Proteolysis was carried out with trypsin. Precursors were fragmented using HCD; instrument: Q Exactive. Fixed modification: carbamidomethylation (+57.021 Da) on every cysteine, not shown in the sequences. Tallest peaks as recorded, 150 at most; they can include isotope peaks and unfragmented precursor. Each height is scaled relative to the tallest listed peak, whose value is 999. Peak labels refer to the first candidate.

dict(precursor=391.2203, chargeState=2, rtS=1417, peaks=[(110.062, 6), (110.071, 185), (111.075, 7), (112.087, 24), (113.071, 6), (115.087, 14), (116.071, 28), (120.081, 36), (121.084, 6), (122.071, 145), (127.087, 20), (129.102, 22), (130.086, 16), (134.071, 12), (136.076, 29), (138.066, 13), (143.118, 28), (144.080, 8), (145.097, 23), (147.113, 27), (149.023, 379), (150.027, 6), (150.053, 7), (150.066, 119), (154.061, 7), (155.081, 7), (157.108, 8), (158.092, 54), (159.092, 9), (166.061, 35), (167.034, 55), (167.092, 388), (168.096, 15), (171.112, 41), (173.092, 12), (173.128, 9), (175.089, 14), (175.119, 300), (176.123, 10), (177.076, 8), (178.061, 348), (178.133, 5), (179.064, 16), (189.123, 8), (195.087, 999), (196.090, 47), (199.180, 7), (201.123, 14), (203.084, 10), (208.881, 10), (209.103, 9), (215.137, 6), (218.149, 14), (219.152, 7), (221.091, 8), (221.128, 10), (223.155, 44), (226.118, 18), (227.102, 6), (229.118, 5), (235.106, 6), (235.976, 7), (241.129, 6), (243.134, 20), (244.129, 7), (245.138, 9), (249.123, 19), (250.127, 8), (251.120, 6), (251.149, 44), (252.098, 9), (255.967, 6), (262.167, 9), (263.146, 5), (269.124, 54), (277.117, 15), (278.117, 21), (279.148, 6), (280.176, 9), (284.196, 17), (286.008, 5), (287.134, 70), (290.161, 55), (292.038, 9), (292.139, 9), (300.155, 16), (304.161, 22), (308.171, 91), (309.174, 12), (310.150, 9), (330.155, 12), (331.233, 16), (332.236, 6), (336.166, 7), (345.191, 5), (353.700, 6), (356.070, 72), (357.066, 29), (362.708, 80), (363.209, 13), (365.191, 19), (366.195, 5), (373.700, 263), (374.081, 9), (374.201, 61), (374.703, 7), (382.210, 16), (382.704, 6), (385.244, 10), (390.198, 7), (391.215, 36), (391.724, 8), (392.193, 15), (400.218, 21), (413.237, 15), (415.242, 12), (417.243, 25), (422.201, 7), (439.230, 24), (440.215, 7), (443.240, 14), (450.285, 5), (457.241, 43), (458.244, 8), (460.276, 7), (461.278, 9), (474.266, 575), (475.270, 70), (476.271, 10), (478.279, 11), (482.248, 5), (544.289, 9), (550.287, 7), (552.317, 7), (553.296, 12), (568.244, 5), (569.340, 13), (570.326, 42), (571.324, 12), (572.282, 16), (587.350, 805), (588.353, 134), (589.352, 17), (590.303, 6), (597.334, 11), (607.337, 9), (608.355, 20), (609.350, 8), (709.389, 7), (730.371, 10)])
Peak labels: 195.087 is b2 | 587.350 is y5 | 474.266 is y4 | 167.092 is a2 | 175.119 is y1 | 110.071 is imm. H | 588.353 is y5 M+1 | 308.171 is b3 | 362.708 is y6^2 | 287.134 is y2-NH3 | 475.270 is y4 M+1 | 290.161 is b3-H2O | 158.092 is y1-NH3 | 196.090 is b2 M+1 | 223.155 is int. HL-CO | 251.149 is int. HL | 457.241 is y4-NH3 | 570.326 is y5-NH3 | 171.112 is int. LG | 391.215 is parent^2 | 143.118 is int. LG-CO | 417.243 is y3 | 112.087 is imm. R-NH3 | 304.161 is y2 | 400.218 is y3-NH3 | 243.134 is int. LE | 365.191 is b4 | 589.352 is y5 M+2 | 284.196 is int. LGL | 300.155 is int. GLE | 382.210 is parent-H2O^2 | 168.096 is a2 M+1 | 413.237 is int. LGLE | 363.209 is y6^2 M+1 | 569.340 is y5-H2O | 309.174 is b3 M+1 | 571.324 is y5-NH3 M+1 | 478.279 is b5 | 176.123 is y1 M+1 | 476.271 is y4 M+2 | 280.176 is a3 | 157.108 is y1-H2O | 458.244 is y4-NH3 M+1 | 177.076 is b2-H2O | 111.075 is imm. H M+1 | 353.700 is y6-H2O^2 | 382.704 is parent-NH3^2 | 215.137 is int. LE-CO | 366.195 is b4 M+1
Ranking: {"GHLGLER": "99%"}
Mods: none
Calculated monoisotopic mass: 780.4242 Da
Mass error: +2.3 ppm
Matched intensity: 64%
Cleavages seen: 6 of 6
Stretches of unproven order: none